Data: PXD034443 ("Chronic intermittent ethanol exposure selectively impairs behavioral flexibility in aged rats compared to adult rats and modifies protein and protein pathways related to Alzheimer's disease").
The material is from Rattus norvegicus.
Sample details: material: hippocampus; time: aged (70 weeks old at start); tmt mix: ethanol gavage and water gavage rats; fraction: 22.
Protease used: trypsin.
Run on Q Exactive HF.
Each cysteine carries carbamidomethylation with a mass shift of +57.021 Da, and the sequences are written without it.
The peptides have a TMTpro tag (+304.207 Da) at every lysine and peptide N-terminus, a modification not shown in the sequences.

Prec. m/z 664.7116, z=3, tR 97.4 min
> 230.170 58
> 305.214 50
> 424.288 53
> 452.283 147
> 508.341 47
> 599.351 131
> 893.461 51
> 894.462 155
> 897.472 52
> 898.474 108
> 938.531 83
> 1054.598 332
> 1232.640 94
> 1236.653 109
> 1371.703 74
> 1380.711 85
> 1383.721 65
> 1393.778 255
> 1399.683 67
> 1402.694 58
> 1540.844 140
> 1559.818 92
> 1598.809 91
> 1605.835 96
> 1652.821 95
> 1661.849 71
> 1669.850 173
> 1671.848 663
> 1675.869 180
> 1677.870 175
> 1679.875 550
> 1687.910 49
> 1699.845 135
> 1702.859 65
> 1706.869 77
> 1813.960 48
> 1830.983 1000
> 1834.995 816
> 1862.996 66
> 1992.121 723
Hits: none found
Neutral mass: 1991.113 Da